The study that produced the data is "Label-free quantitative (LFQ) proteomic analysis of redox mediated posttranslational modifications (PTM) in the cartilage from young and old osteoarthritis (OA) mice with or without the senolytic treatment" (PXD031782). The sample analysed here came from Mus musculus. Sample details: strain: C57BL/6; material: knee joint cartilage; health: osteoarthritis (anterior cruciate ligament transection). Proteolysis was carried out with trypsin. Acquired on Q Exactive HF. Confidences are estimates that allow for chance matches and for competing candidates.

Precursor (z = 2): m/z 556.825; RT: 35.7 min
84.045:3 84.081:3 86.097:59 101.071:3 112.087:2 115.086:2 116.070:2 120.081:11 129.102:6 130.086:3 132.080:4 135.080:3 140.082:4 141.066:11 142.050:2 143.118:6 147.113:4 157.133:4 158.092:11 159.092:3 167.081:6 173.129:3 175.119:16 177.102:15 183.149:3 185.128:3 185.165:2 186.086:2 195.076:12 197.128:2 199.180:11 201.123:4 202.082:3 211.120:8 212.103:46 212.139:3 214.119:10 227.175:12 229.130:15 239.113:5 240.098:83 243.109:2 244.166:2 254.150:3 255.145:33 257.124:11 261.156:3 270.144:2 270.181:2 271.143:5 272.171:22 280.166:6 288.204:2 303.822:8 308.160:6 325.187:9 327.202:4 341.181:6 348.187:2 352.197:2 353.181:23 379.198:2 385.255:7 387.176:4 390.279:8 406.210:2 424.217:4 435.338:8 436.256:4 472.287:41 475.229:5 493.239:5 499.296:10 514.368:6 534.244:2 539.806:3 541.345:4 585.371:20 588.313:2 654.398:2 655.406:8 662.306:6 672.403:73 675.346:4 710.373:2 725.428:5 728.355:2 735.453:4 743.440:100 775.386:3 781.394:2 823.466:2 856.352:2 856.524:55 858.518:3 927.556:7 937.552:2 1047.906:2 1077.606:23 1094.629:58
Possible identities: {"(+57.02)-QALASISLPR": 0.45}
What each peak is:
84.045 → imm(Q-NH3)
86.097 → imm(L/I)
101.071 → imm(Q)
112.087 → imm(R-NH3)
157.133 → internal-AL-CO
158.092 → a1+
173.129 → internal-SI-CO
175.119 → y1+
185.128 → internal-AL
186.086 → b1+
201.123 → internal-SI
229.130 → a2+
239.113 → b2-H2O+
240.098 → b2-NH3+
255.145 → y2-NH3+
257.124 → b2+
272.171 → y2+
352.197 → b3-H2O+
353.181 → b3-NH3+
385.255 → y3+
424.217 → b4-NH3+
472.287 → y4+
585.371 → y5+
654.398 → y6-H2O+
672.403 → y6+
725.428 → y7-H2O+
743.440 → y7+
823.466 → b8-H2O+
856.524 → y8+
927.556 → y9+